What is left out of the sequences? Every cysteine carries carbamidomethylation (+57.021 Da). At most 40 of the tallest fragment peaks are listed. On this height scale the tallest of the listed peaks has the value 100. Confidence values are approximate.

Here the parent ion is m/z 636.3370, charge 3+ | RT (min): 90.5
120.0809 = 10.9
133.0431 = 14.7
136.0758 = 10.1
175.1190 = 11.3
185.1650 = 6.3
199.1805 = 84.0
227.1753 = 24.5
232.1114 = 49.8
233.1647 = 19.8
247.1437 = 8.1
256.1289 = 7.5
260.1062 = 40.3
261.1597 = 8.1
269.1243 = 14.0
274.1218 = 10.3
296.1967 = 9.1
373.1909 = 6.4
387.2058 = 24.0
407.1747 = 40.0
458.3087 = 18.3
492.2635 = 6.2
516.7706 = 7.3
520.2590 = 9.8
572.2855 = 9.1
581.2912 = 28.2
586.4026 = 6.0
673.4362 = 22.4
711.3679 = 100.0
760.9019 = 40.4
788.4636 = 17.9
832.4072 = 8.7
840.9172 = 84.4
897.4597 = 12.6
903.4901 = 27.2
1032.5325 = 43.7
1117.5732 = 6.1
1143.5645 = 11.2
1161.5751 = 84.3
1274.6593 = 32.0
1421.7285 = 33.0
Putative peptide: IICVFIEEDDSKGLIR - very strong, 99%
Elemental formula: C84H139N21O27S; Error: +1.1 ppm; Share of listed intensity explained: 94%; Bonds covered: 13 of 15; Neutral mass: 1905.989 Da
Ions assigned: 175.1190 (y1 +R), 458.3087 (y4 +GLI), 586.4026 (y5 +K), 673.4362 (y6 +S), 788.4636 (y7 +D), 903.4901 (y8 +D), 1032.5325 (y9 +E), 516.7706 (y9++), 1161.5751 (y10 +E), 581.2912 (y10++), 1274.6593 (y11 +I), 1421.7285 (y12 +F), 711.3679 (y12++), 760.9019 (y13++ +V), 840.9172 (y14++ +C), 897.4597 (y15++ +I), 227.1753 (b2 +II), 387.2058 (b3 +C), 1143.5645 (y10-H2O), 572.2855 (y10-H2O++), 832.4072 (y14-NH3++), 199.1805 (a2), 232.1114 (internal CV-CO), 233.1647 (internal FI-CO), 247.1437 (internal VF), 260.1062 (internal CV), 261.1597 (internal FI), 274.1218 (internal IC), 373.1909 (internal ICV), 407.1747 (internal CVF), 520.2590 (internal ICVF), 120.0809 (imm(F)), 133.0431 (imm(C(cam)))

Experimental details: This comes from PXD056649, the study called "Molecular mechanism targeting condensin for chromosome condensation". The sample was prepared from Saccharomyces cerevisiae. Recorded for this sample: material: recombinant full-length Sgo1 with condensin holo-complex; treatment: BS3 crosslinking; extract: gel band, GluC then trypsin digest. Digestion of the proteins employed trypsin. The instrument used was Orbitrap Fusion Lumos.